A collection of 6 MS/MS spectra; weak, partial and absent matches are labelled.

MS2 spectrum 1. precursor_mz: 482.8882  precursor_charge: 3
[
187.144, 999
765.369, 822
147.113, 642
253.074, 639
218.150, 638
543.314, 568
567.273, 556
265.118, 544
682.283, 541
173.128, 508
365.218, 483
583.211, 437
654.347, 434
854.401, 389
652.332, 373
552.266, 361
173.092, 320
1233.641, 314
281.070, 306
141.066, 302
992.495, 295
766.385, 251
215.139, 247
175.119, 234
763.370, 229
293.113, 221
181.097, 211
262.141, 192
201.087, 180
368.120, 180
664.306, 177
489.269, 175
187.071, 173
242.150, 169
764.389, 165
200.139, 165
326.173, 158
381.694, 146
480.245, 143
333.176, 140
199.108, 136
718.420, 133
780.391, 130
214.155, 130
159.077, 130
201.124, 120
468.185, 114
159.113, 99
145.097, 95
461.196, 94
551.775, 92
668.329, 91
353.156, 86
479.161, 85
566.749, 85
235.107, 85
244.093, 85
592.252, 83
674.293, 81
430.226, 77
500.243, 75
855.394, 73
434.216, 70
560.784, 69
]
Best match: VSQHDDPTSN(deam)FAK (99%)
Calculated monoisotopic mass: 1445.6423 Da
Backbone bonds with an ion: 9 of 12
From protein: Acetyl-CoA carboxylase (pod-2, H2L0M0)
Order not fixed by the main ion series: S2-Q3, H4-D6
Peak assignments:
mz,ion
147.113,y1+
159.113,a2+
200.139,y2-H2O+
201.124,y2-NH3+
218.150,y2+
353.156,internal SQH
365.218,y3+
368.120,internal HDD
434.216,b4-H2O+
468.185,internal SQHD
480.245,y4+
566.749,y10++
567.273,y5+
668.329,y6+
674.293,y12++
682.283,b6+
765.369,y7+

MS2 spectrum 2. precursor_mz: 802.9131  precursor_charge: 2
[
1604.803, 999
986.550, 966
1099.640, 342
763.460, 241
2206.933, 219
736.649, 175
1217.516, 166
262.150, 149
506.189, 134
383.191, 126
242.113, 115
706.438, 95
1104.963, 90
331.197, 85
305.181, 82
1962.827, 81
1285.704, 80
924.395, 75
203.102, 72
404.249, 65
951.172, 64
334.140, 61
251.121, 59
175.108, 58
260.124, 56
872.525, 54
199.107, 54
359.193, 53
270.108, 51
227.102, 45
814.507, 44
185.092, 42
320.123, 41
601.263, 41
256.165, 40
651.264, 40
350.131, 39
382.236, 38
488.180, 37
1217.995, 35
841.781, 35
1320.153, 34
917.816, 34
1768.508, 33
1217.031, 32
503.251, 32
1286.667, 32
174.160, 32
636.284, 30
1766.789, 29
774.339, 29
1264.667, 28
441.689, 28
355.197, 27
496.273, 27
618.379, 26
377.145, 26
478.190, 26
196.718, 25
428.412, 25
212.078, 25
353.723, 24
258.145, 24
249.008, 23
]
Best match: DGFGEIN(deam)GPVTIVTGK (98%)
Calculated monoisotopic mass: 1603.8094 Da
Backbone bonds with an ion: 8 of 15
From protein: Bms1-type G domain-containing protein (CELE_Y61A9LA.10, Q9N306)
Order not fixed by the main ion series: D1-F3, N7-G8, P9-V10, T11-I12, T14-K16
Peak assignments:
mz,ion
258.145,internal VTG
270.108,internal N(deam)GP
305.181,y3+
320.123,b3+
334.140,internal FGE
355.197,internal GPVT
377.145,b4+
383.191,internal IN(deam)GP
404.249,y4+
478.190,a5+
488.180,b5-H2O+
506.189,b5+
601.263,b6-H2O+
618.379,y6+
814.507,y8+
986.550,y10+
1099.640,y11+
1285.704,y13+
1604.803,precursor+

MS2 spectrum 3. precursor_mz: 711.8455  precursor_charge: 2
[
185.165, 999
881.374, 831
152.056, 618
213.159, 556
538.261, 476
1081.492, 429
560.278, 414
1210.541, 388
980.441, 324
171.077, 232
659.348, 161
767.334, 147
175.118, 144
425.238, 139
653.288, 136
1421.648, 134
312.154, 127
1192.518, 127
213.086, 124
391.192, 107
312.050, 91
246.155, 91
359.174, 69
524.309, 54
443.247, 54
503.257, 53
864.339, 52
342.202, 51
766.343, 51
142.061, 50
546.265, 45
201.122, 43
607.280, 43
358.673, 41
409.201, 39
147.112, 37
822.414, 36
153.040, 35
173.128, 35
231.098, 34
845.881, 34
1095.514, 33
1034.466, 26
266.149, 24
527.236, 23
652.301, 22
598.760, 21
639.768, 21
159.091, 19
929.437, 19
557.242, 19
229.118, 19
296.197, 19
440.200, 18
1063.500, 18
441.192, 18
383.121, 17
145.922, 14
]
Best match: LVETVNNN(deam)FSER (95%)
Calculated monoisotopic mass: 1421.6787 Da
Backbone bonds with an ion: 9 of 11
From protein: Large ribosomal subunit protein eL8 (rpl-7A, Q966C6)
Order not fixed by the main ion series: L1-V2, S10-E11
Peak assignments:
mz,ion
173.128,internal TV-CO
175.118,y1+
185.165,a2+
201.122,internal TV
213.086,internal ET-H2O
213.159,b2+
229.118,internal VE
231.098,internal ET
342.202,b3+
391.192,y3+
425.238,b4-H2O+
441.192,y7++
443.247,b4+
524.309,b5-H2O+
538.261,y4+
653.288,y5+
767.334,y6+
864.339,y7-NH3+
881.374,y7+
980.441,y8+
1081.492,y9+
1192.518,y10-H2O+
1210.541,y10+

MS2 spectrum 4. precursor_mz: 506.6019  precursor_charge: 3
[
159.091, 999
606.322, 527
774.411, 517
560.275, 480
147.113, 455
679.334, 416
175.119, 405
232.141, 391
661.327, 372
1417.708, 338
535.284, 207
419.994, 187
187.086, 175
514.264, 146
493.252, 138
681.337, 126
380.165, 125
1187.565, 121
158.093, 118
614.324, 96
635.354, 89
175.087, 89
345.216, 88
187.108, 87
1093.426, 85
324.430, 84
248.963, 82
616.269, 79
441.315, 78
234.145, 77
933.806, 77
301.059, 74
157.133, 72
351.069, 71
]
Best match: REIDFLHASSVSR via the M+1 peak (99%)
Calculated monoisotopic mass: 1515.7794 Da
Backbone bonds with an ion: 6 of 12
From protein: Serpin domain-containing protein (srp-7, A9Z1L1)
Order not fixed by the main ion series: R1-D4, S9-S12
Peak assignments:
mz,ion
158.093,y1-NH3+
175.119,y1+
514.264,b4+
535.284,y5+
606.322,y6+
661.327,b5+
774.411,b6+

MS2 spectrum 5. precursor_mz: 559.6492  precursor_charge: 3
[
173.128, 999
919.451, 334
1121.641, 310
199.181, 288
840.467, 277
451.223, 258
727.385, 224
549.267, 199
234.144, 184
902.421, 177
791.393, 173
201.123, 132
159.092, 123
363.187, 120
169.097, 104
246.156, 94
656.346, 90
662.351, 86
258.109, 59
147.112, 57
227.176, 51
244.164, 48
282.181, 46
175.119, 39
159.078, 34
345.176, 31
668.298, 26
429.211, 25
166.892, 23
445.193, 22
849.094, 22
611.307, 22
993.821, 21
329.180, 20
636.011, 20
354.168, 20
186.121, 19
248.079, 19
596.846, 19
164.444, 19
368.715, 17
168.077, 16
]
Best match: IIEEAPAIIASSH(cam)IR (70%) or anything else (30%)
Peak assignments:
mz,ion
175.119,y1+
199.181,a2+
227.176,b2+
282.181,internal PAI
596.846,y11++
656.346,y5+
727.385,y6+
840.467,y7+
1121.641,y10+

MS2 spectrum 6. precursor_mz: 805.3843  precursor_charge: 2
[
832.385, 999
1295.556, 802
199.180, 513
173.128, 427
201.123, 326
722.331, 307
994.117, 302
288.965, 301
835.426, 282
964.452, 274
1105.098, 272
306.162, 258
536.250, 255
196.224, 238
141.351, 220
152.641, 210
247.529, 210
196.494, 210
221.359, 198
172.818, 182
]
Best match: ISLSDEEIWTEMR via the M+1 peak (99%)
Calculated monoisotopic mass: 1607.7501 Da
Backbone bonds with an ion: 7 of 12
From protein: tRNA-intron lyase (tsen-2, Q9U218)
Order not fixed by the main ion series: I1-S2, S4-E6, T10-E11, M12-R13
Peak assignments:
mz,ion
173.128,a2+
201.123,b2+
306.162,y2+
536.250,y4+
722.331,y5+
835.426,y6+
964.452,y7+
1295.556,y10+

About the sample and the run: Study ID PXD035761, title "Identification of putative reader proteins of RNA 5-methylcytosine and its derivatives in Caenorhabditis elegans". The sample originates from Caenorhabditis elegans. Enzyme: trypsin. Instrument of acquisition: Q Exactive. Fragment m/z values are singly charged equivalents where a charge could be assigned, and as recorded otherwise.